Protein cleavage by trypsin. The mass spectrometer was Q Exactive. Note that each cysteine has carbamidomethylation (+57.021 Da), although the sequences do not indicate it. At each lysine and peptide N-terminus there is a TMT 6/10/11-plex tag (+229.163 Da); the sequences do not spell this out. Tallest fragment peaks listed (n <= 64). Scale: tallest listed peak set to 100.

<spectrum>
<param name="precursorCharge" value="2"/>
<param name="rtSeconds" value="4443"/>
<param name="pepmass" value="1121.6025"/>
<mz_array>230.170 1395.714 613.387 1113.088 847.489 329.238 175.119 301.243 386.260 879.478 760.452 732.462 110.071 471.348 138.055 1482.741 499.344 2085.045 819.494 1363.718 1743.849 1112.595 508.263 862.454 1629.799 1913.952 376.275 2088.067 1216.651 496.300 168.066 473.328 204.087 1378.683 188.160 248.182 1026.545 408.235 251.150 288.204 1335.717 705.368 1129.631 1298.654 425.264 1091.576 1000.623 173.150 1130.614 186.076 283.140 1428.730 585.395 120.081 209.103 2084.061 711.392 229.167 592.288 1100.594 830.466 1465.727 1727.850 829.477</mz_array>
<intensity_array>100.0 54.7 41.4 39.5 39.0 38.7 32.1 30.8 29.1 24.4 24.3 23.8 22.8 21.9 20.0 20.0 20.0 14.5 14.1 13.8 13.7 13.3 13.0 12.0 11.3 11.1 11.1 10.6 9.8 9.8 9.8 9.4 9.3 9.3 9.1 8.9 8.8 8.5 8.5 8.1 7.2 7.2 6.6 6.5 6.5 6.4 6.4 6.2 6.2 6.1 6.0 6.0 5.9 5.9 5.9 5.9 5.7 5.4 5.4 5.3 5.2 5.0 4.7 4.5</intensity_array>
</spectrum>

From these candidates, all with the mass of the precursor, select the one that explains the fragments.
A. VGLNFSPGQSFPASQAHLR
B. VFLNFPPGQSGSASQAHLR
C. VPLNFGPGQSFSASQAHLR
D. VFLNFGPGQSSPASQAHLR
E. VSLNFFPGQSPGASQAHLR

A, which is VGLNFSPGQSFPASQAHLR.

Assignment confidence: almost certain
Peak assignments:
  230.170 tag ion
  1395.714 y13
  613.387 b4
  1113.088 parent-NH3++
  847.489 b6
  329.238 b1
  175.119 y1
  301.243 a1
  386.260 b2
  879.478 y8
  760.452 b5
  732.462 a5
  110.071 immonium H
  471.348 a3
  1482.741 y14
  499.344 b3
  819.494 a6
  1363.718 b11
  1743.849 y16
  1112.595 parent-H2O++
  862.454 y8-NH3
  1629.799 y15
  1913.952 y18
  1216.651 b10
  496.300 y4
  1378.683 y13-NH3
  1026.545 y9
  408.235 y3-NH3
  251.150 internal HL
  288.204 y2
  1335.717 a11
  1129.631 b9
  1298.654 y12
  425.264 y3
  283.140 internal PGQ
  585.395 a4
  120.081 immonium F
  209.103 internal AH
  711.392 y6
  830.466 b6-NH3
  1465.727 y14-NH3
  829.477 b6-H2O